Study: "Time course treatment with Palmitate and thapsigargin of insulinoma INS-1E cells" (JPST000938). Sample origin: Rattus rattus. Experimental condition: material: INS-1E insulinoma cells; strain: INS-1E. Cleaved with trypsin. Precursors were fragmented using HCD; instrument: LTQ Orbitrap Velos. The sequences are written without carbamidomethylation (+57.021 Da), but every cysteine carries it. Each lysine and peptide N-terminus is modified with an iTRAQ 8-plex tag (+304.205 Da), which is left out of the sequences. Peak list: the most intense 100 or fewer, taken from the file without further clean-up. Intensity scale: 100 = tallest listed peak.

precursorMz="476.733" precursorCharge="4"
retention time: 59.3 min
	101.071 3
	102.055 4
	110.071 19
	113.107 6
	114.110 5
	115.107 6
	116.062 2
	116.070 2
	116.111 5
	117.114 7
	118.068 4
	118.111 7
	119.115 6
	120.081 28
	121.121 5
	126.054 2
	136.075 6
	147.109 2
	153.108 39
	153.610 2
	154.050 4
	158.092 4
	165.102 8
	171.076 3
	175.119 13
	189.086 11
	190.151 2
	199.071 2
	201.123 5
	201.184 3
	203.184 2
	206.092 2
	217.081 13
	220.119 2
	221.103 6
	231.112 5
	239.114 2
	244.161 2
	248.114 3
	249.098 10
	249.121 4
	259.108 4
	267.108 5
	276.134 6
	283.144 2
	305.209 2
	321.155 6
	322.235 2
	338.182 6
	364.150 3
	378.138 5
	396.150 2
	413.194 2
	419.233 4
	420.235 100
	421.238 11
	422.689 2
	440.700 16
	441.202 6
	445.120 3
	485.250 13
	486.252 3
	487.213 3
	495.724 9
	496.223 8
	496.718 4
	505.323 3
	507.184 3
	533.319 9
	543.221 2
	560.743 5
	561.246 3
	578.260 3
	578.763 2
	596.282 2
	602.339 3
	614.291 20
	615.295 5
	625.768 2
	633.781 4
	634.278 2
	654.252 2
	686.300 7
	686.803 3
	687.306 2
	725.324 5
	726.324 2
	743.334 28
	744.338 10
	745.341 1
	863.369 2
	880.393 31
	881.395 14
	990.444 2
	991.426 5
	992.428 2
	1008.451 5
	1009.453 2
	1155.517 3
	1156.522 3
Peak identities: y1 (175.119), y2 (338.182), y3 (485.250), y4 (614.291), y5 (743.334), y6 (880.393), y6²⁺ (440.700), y7 (1008.451), y8 (1155.517), y8²⁺ (578.260), y10²⁺ (686.300), b1 (420.235), b2 (533.319), y1-NH3 (158.092), y2-NH3 (321.155), y4-H2O (596.282), y5-H2O (725.324), y6-NH3 (863.369), y7-H2O (990.444), y7-NH3 (991.426), y7-H2O²⁺ (495.724), y9-H2O²⁺ (633.781), b3-H2O (602.339), a2 (505.323), internal SE-CO (189.086), internal SE-H2O (199.071), internal IS (201.123), internal SE (217.081), internal HE-CO (239.114), internal HE-H2O (249.098), internal HE (267.108), internal FQ (276.134), internal SEF (364.150), internal HEE-H2O (378.138), internal HEE (396.150), internal FQH (413.194), internal HEEF (543.221), Imm-Q (101.071), Imm-E (102.055), Imm-H (110.071), Imm-Y (136.075), tag ion (305.209), reporter ion (113.107), reporter ion (114.110), reporter ion (115.107), reporter ion (116.111), reporter ion (117.114), reporter ion (118.111), reporter ion (119.115), reporter ion (121.121), b1+i (421.238), y6²⁺+i (441.202), y3+i (486.252), y7-H2O²⁺+i (496.223), y7-H2O²⁺+2i (496.718), y8²⁺+i (578.763), y4+i (615.295), y9-H2O²⁺+i (634.278), y10²⁺+i (686.803), y10²⁺+2i (687.306), y5-H2O+i (726.324), y5+i (744.338), y5+2i (745.341), y6+i (881.395), y7-NH3+i (992.428), y7+i (1009.453), y8+i (1156.522)
Possible peptides:
* DISEFQHEEFYR	99%
PTMs: only the fixed ones; Elemental formula: C79[13C]7H122N21[15N]O27; Calculated mass: 1902.9055 Da; Explained intensity: 77%; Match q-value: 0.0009; Source protein: Heat shock protein 75 kDa, mitochondrial (Trap1, Q5XHZ0); Protein positions: 307-318; Measured neutral mass: 1902.903 Da